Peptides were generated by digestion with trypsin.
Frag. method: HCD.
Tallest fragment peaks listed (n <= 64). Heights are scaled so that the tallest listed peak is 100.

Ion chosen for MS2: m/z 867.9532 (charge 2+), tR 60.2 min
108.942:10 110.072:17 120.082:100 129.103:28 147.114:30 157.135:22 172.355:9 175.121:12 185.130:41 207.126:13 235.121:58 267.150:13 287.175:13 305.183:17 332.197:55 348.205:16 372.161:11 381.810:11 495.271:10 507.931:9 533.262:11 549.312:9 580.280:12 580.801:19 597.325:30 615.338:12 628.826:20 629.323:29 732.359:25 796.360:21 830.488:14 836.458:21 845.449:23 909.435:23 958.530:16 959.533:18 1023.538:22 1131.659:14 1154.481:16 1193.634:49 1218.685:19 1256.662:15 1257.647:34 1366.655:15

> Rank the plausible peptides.
ALFFPHLIGTAM[Oxidation]DGTK, probability 0.99

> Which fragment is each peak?
120.082 = immonium F, 332.197 = b3, 185.130 = b2, 147.114 = y1, 629.323 = y12²⁺ iso1, 129.103 = y1-H2O, 732.359 = y8-CH4SO, 909.435 = y9, 157.135 = a2, 796.360 = y8, 628.826 = y12²⁺, 959.533 = y10-CH4SO iso1, 305.183 = y3, 110.072 = immonium H, 348.205 = internal PHL, 958.530 = y10-CH4SO, 1256.662 = y12, 287.175 = y3-H2O, 495.271 = internal FPHL, 549.312 = b10²⁺

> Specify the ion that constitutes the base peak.
m/z 120.082 is identified as immonium F, representing the immonium ion of phenylalanine.

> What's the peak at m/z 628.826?
The annotation at m/z 628.826 is y12²⁺, which stands for the last 12 residues (PHLIGTAMDGTK), charge 2+.

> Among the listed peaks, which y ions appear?
y1, y3, y8, y9 and y12.

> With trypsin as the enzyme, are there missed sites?
None present.